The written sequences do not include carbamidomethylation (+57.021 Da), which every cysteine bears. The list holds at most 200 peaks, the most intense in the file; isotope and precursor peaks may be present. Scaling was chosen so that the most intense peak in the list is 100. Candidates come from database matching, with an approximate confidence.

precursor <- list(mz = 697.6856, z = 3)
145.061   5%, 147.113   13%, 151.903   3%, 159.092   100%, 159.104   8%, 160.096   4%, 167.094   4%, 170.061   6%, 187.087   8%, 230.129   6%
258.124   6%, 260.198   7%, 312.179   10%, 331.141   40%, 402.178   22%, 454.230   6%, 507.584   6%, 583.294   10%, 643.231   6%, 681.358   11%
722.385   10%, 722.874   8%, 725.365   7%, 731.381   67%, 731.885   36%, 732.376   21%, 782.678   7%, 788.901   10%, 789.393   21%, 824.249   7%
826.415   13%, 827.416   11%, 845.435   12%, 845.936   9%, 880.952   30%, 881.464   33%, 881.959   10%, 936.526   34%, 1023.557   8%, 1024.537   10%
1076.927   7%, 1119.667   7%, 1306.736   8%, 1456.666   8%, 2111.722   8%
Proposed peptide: SGWAIDPFGHSPTMAYLLK
Assignment confidence: 99%
Lower-ranked matches: none found
Chemical formula: C98H143N23O26S | Monoisotopic mass: 2090.0295 Da | Share of listed intensity explained: 63% | Bonds covered: 9 of 18 | Source protein: Alpha-mannosidase 2 (Man2a1, P27046) | Residues: 283-301 | Taxon: Mus musculus | Observed mass: 2090.035 Da | Order not fixed by the main ion series: S1-G2, P7-H10, P12-L17
Fragment ions:
y1 147.113
y2 260.198
y8 936.526
y9 1023.557
y13 2+ 731.381
y14 2+ 788.901
y15 2+ 845.435
y16 2+ 880.952
b2 145.061
b3 331.141
b4 402.178
y13-H2O 2+ 722.385
y13-NH3 2+ 722.874
internal WA-CO 230.129
internal WA 258.124
imm(W) 159.092
imm(W) isotope 160.096
y13 2+ isotope 731.885
y15 2+ isotope 845.936

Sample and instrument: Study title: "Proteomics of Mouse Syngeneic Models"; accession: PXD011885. The biological source of the sample is Mus musculus. Digestion was done with trypsin. The fragmentation method was HCD, and the measurements were made on Q Exactive.